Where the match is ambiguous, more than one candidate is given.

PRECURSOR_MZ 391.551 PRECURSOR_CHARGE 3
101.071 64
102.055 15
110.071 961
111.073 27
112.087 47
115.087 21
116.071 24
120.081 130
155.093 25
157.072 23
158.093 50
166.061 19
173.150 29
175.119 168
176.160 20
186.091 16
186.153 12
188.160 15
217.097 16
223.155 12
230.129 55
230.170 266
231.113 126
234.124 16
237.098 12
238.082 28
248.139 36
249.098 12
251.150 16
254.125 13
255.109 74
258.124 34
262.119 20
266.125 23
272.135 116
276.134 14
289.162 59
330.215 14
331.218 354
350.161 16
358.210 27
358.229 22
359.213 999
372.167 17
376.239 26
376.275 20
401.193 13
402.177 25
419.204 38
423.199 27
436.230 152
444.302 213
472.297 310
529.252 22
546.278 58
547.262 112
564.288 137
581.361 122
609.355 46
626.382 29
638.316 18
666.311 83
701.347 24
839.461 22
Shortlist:
- (tmt)-EIHQFNR | 99%
Modifications: a TMT 6/10/11-plex tag on the N-terminus
Explained intensity: 83%
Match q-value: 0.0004
From protein: Spectrin beta chain, non-erythrocytic 1 (SPTBN1, Q01082)
Precursor neutral mass: 1171.631 Da
Stretches of unproven order: none
Fragment matches: imm Q at 101.071; imm E at 102.055; imm H at 110.071; imm H isotope at 111.073; imm R-NH3 at 112.087; imm F at 120.081; y1-NH3 at 158.093; y1 at 175.119; internal IH-CO at 223.155; cleaved tag at 230.170; internal FN-CO at 234.124; internal QF-CO at 248.139; internal IH at 251.150; internal FN at 262.119; internal HQ at 266.125; y2-NH3 at 272.135; internal QF at 276.134; y2 at 289.162; a1 at 331.218; b1 at 359.213; y3-NH3 at 419.204; y3 at 436.230; a2 at 444.302; b2 at 472.297; y4-H2O at 546.278; y4-NH3 at 547.262; y4 at 564.288; a3 at 581.361; b3 at 609.355; y5 at 701.347

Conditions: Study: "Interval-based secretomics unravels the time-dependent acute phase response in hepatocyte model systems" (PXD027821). This sample is of Homo sapiens origin. The sample: material: secretome (cell culture supernatant). The sample was digested using trypsin. The data come from Q Exactive.